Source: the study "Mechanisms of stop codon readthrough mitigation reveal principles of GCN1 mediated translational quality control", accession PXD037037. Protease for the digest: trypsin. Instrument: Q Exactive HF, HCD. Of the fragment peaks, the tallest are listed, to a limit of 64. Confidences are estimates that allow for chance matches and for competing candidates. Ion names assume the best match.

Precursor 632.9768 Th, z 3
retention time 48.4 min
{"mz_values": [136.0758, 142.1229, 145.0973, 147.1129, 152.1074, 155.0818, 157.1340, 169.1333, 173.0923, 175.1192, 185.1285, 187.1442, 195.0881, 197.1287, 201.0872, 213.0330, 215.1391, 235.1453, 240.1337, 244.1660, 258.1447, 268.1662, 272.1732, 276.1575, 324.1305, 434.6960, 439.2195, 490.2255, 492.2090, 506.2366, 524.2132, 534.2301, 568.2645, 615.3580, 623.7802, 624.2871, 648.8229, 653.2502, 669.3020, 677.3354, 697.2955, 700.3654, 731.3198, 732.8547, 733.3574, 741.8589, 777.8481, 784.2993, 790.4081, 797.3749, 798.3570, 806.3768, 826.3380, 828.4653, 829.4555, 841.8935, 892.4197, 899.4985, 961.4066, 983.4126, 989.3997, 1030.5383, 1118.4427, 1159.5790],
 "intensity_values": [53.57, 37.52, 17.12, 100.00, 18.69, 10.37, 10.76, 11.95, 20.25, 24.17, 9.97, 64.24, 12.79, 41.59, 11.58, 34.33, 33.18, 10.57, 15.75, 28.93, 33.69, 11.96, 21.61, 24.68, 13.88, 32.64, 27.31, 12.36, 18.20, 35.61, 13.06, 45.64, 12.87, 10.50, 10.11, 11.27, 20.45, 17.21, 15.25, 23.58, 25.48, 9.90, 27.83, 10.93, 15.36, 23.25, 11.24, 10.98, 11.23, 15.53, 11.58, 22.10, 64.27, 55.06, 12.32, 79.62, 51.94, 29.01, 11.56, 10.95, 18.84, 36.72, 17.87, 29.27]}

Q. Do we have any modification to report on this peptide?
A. No, none.

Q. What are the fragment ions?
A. 147.1129: y1, 276.1575: y2, 828.4653: y7, 899.4985: y8, 1030.5383: y9, 1159.5790: y10, 648.8229: y11^2+, 677.3354: y12^2+, 741.8589: y13^2+, 806.3768: y14^2+, 841.8935: y15^2+, 892.4197: y16^2+, 215.1391: b2, 258.1447: y2-H2O, 732.8547: y13-H2O^2+, 797.3749: y14-H2O^2+, 197.1287: b2-H2O, 268.1662: b3-H2O, 187.1442: a2, 145.0973: internal-TA-CO, 155.0818: internal-TA-H2O, 173.0923: internal-TA, 195.0881: internal-GH, 201.0872: internal-AE, 324.1305: internal-EGH, 733.3574: y13-H2O^2+ isotope

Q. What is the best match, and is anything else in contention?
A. LTAEEGHEMAPLREGEK (confidence 0.99)

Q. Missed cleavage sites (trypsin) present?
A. Number missed: 1, directly after R13.

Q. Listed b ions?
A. b2.

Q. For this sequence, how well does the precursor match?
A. The calculated m/z equals 632.9755; accordingly, the error equals +2.0 ppm.